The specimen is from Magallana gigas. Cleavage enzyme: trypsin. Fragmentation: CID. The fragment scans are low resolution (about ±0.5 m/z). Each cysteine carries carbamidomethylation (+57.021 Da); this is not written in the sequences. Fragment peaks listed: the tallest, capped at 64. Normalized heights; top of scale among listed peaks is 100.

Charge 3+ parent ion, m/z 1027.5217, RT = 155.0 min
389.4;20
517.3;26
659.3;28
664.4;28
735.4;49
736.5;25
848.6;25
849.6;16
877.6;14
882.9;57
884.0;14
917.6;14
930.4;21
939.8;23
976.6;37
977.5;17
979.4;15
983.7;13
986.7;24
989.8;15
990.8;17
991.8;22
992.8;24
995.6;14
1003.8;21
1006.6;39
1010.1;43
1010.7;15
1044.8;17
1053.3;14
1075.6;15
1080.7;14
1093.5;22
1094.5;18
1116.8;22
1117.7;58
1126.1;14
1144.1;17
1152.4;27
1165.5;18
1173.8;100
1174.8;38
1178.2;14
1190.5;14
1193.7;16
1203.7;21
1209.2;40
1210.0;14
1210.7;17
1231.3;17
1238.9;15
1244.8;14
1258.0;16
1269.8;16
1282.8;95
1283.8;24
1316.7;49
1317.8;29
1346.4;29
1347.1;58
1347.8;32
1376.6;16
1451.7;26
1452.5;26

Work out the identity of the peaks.
y3: 389.4
y4: 517.3
y5: 664.4
y6: 735.4
y6 isotope: 736.5
y7: 848.6
y7 isotope: 849.6
b8: 877.6
y15++: 882.9
y16++: 939.8
b9: 976.6
b9 isotope: 977.5
y8: 979.4
y17++: 1003.8
y18++: 1053.3
b10: 1075.6
y9: 1093.5
y9 isotope: 1094.5
b21++: 1173.8
b11: 1203.7
b22++: 1209.2
b23++: 1282.8
b12: 1316.7
b12 isotope: 1317.8
b24++: 1347.1
b26++: 1451.7

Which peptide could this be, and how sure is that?
DVNQHILGVVQLPLTCAENMIAM[Oxidation]KPLC [99%]

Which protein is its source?
Inner membrane component domain-containing protein (CGI_10001850, K1PLP8), residues 50 to 76; it is shared, with other genes numbering 1.

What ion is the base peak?
The peak at m/z 1173.8 is b21++: the first 21 residues (DVNQHILGVVQLPLTCAENMI), charge 2+.